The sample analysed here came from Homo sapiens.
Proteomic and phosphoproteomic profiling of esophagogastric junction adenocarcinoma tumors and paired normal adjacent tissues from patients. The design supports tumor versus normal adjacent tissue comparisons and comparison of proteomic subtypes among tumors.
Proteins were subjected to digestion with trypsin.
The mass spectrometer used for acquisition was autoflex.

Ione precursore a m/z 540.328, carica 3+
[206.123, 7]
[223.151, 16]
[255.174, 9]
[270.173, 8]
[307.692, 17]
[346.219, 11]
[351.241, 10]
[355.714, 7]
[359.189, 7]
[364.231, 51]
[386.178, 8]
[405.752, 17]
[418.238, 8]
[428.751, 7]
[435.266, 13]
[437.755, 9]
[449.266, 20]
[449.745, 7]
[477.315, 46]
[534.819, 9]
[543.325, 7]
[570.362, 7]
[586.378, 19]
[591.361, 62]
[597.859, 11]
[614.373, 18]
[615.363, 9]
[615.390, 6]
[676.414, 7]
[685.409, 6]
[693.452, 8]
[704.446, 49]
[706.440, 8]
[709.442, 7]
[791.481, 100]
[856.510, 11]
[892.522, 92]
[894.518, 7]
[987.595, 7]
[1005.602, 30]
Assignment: HILLHLTSLGVLFR
Confidence: 99%
Other candidates: none close
Modified residues: none
Formula: C77H127N21O17
Calculated mass: 1617.9719 Da
Explained intensity: 81%
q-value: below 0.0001
Protein: Hexokinase-3 (HK3, P52790)
Measured neutral mass: 1617.962 Da
Order not fixed by the main ion series: H1-L3, L12-R14
Interpreted peaks: 223.151: a2; 307.692: b5++; 346.219: b3-H2O; 359.189: internal TSLG; 364.231: b3; 405.752: b7-H2O++; 418.238: y3-NH3; 435.266: y3; 437.755: y8-H2O++; 449.266: b8-H2O++; 477.315: b4; 543.325: b10++; 586.378: a5; 591.361: y5; 614.373: b5; 676.414: y12-NH3++; 704.446: y6; 709.442: b6-H2O; 791.481: y7; 892.522: y8; 987.595: y9-H2O; 1005.602: y9